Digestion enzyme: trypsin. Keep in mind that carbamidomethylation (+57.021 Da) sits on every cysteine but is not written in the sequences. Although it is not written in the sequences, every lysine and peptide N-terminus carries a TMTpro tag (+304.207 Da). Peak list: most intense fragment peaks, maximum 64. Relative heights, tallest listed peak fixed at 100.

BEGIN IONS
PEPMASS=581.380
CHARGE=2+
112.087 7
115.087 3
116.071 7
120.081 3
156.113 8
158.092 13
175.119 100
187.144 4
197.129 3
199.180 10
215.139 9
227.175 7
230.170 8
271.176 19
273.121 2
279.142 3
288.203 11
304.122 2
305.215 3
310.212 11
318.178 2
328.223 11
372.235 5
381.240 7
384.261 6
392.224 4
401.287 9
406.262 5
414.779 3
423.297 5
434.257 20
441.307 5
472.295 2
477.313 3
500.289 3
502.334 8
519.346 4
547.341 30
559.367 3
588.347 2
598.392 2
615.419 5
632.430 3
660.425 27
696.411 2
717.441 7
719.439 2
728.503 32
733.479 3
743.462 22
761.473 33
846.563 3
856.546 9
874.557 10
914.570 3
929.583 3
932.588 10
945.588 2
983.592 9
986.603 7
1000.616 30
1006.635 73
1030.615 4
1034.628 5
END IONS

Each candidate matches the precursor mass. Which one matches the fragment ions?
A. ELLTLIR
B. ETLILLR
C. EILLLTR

A. Tally of matched b and y ions: 11 for A, 7 for B and 7 for C.

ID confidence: 90%
Next best: ELLTIIR (confidence 10%)
What each peak is for the leading candidate:
mz,ion
175.12,y1
288.20,y2
401.29,y3
502.33,y4
615.42,y5
728.50,y6
434.26,b1
547.34,b2
660.43,b3
761.47,b4
874.56,b5
158.09,y1-17
271.18,y2-17
384.26,y3-17
598.39,y5-17
743.46,b4-18
856.55,b5-18
406.26,a1
519.35,a2
632.43,a3
733.48,a4
846.56,a5
187.14,int. LT-28
197.13,int. LT-18
199.18,int. LL-28
215.14,int. LT
227.18,int. LL
310.21,int. LLT-18
328.22,int. LLT
441.31,int. LLTL
112.09,imm R-17
305.22,cleaved tag